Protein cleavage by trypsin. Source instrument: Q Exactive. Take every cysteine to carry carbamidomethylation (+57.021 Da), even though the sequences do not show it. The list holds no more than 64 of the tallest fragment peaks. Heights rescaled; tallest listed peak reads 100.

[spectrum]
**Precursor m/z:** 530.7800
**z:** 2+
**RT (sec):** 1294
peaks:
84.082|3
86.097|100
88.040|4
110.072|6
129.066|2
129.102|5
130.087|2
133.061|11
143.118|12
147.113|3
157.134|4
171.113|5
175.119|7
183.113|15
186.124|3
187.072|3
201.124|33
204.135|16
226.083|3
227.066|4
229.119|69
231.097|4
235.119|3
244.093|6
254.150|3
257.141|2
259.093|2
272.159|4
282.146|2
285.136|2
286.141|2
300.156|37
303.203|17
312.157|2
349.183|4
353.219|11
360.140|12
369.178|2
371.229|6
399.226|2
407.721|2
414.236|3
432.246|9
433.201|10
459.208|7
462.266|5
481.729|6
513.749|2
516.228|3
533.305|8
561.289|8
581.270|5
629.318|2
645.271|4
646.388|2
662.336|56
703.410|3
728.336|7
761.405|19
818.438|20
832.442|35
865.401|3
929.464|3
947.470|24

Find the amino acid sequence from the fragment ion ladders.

For precursor m/z 530.7800 and charge 2+: neutral mass 1059.545 Da.

Reading from the C-terminal end, the y series starts at water plus a proton (19.018):
y1 147.113: +128.095 = K
y2 204.135: +57.022 = G
y3 303.203: +99.068 = V
y4 432.246: +129.043 = E
y5 561.289: +129.043 = E
y6 662.336: +101.047 = T
y7 761.405: +99.069 = V
y8 832.442: +71.037 = A
y9 947.470: +115.028 = D
Remainder from the last y ion to MH+: 113.08 = L/I

b ions read from the N-terminal end; the starting point is a proton (1.007):
b2 229.119: +228.112 = tentatively D + L/I, or E + V, or M + P, order unknown
b3 300.156: +71.037 = A
b4 399.226: +99.070 = V
b6 629.318: +230.092 = tentatively E + T, or M + V, order unknown

Matched peptide: LDAVTEEVGK. Calculated mass: 1059.545 Da. These steps cannot tell L from I.

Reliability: 0.99
Interpreted peaks: y1 (147.113) | y2 (204.135) | y3 (303.203) | y4 (432.246) | y5 (561.289) | y6 (662.336) | y7 (761.405) | y8 (832.442) | y9 (947.470) | b2 (229.119) | b3 (300.156) | b4 (399.226) | b6 (629.318) | y1-H2O (129.102) | y1-NH3 (130.087) | y2-H2O (186.124) | y4-H2O (414.236) | y8-H2O++ (407.721) | y9-H2O (929.464) | b3-H2O (282.146) | a2 (201.124) | a3 (272.159) | a4 (371.229) | int. AV-CO (143.118) | int. AV (171.113) | int. DA (187.072) | int. TE (231.097) | int. EE (259.093) | int. DAV (286.141) | int. TEE (360.140) | int. VTEE (459.208) | immonium K-NH3 (84.082) | immonium L/I (86.097) | immonium D (88.040)